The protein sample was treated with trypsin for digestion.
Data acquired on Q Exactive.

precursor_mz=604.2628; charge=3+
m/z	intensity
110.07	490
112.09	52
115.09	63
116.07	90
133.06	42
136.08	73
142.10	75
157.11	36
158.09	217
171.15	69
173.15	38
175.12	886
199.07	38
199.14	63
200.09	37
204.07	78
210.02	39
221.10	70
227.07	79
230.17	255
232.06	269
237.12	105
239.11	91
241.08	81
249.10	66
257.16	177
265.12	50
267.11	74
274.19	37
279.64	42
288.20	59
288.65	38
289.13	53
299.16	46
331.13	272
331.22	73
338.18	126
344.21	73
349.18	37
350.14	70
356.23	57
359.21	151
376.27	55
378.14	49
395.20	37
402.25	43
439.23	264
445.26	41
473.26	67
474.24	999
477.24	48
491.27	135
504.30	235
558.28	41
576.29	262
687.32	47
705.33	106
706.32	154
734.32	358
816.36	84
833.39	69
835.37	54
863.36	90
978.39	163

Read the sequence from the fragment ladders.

The 3+ precursor ion, m/z 604.2628, has neutral mass 1809.767 Da.

y series, C-terminal residue first, counted from water plus a proton (19.018):
y1 175.12: +156.10 = R
y2 338.18: +163.06 = Y
y3 439.23: +101.05 = T
y4 576.29: +137.06 = H
y5 705.33: +129.04 = E
y6 833.39: +128.06 = Q
The last y ion falls 977.38 short of MH+, which corresponds to unidentified residues

For the b series, read from the N-terminus and start from a proton (1.007):
b1 359.21: +358.20 = E with the terminal +229.16
b2 474.24: +115.03 = D
b4 734.32: +260.08 = a mass that would fit E + M
b5 863.36: +129.04 = E
b6 978.39: +115.03 = D

Putting the steps together: [+229.1629]-ED(260.08 Da)EDQEHTYR. This is not a full sequence.

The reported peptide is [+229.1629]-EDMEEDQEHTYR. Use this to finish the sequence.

ME weighs 260.083, for the gap of 260.08.
The whole peptide comes to 1809.768 Da, against 1809.767 measured.

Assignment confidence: very strong
Labelled peaks: 474.24: b2, 175.12: y1, 110.07: imm. H, 734.32: b4, 439.23: y3, 576.29: y4, 230.17: whole tag, 158.09: y1-NH3, 978.39: b6, 706.32: a4, 359.21: b1, 338.18: y2, 705.33: y5, 237.12: int(TY-CO), 239.11: int(HT), 863.36: b5, 816.36: y6-NH3, 267.11: int(EH), 136.08: imm. Y, 331.22: a1, 221.10: int(HT-H2O), 833.39: y6, 249.10: int(EH-H2O), 835.37: a5, 112.09: imm. R-NH3, 265.12: int(TY), 687.32: y5-H2O, 279.64: y4-H2O(2+), 558.28: y4-H2O, 288.65: y4(2+), 157.11: y1-H2O